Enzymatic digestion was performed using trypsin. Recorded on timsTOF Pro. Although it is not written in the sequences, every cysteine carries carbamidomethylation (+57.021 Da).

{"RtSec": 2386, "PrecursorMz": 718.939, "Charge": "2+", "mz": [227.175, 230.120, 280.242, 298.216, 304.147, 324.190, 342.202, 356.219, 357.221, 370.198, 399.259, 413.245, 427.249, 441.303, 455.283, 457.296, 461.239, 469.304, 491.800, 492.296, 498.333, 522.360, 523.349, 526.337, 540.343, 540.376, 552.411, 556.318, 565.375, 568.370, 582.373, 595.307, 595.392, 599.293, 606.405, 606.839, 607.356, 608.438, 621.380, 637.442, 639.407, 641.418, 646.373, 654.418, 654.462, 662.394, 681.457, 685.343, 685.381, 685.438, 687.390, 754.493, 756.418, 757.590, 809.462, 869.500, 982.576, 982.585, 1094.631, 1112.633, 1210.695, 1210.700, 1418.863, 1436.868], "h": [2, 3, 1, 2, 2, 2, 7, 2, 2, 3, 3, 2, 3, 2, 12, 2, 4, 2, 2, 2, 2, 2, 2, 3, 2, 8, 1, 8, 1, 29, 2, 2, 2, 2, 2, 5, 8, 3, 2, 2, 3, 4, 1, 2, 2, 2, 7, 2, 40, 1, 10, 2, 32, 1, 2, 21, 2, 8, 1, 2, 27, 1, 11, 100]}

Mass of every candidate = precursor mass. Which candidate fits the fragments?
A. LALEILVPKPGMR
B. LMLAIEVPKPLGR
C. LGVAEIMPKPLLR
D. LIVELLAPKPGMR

(D)

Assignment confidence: 99%
Annotated peaks:
685.381 y6
756.418 y7
869.500 y8
982.585 y9
491.800 y9²⁺
556.318 y10²⁺
1210.695 y11
662.394 y12²⁺
227.175 b2
455.283 b4
568.370 b5
681.457 b6
370.198 y7-NH3²⁺
540.376 a5
1436.868 precursor
324.190 IVE-H2O internal
342.202 IVE internal
356.219 ELL internal